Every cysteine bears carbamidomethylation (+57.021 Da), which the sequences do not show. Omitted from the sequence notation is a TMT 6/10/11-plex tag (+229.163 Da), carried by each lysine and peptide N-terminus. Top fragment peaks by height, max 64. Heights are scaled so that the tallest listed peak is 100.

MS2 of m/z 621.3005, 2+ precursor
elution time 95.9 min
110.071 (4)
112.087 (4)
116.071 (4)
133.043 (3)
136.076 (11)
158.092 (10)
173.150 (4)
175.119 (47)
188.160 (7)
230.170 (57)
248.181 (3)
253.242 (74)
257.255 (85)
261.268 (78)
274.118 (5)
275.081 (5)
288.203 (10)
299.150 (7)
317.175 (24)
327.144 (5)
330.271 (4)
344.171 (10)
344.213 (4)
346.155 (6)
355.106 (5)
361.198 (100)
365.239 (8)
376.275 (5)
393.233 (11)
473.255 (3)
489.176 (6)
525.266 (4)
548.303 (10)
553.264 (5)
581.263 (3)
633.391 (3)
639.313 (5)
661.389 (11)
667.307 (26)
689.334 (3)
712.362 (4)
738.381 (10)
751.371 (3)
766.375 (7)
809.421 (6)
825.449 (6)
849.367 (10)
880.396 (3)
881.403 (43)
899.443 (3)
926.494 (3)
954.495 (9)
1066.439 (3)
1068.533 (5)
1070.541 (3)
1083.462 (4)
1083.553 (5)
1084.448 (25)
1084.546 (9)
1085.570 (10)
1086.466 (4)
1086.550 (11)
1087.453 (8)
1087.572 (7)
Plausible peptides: {"YCGGVDWR": "firm, 98%"}
Modified residues: only the fixed ones
Calculated monoisotopic mass: 1240.5862 Da
Bonds covered: 6 of 7
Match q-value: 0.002
Protein: Eukaryotic translation initiation factor 3 subunit D (MGAL_10B036759, A0A8B6EC57)
Residues whose order the peaks leave open: none
Annotation: immonium R-NH3 at 112.09 | immonium C(cam) at 133.04 | immonium Y at 136.08 | y1-NH3 at 158.09 | y1 at 175.12 | whole tag at 230.17 | CGG internal at 275.08 | y2-NH3 at 344.17 | y2 at 361.20 | a1 at 365.24 | b1 at 393.23 | a2 at 525.27 | b2 at 553.26 | a4 at 639.31 | b4 at 667.31 | y6 at 689.33 | a5 at 738.38 | b5 at 766.38 | y7 at 849.37 | b6 at 881.40

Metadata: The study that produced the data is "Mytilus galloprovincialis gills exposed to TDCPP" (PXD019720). The sample was taken from Mytilus galloprovincialis. Gill proteins extracted in urea/thiourea/CHAPS, pooled (4 gills), acetone-precipitated, reduced, alkylated, trypsin-digested, TMT6plex-labelled, high-pH reversed-phase fractionated (8 fractions); nanoLC-MS/MS on an LTQ Orbitrap Elite. The sample: run type: fraction series; material: gills; mixed conditions: control, solvent control (acetone) and TDCPP 10 µg/L at 7 and 28 days; extract: high pH reversed-phase peptide fraction; fraction: fraction 4. Digest: trypsin. Spectra were acquired on LTQ Orbitrap Elite.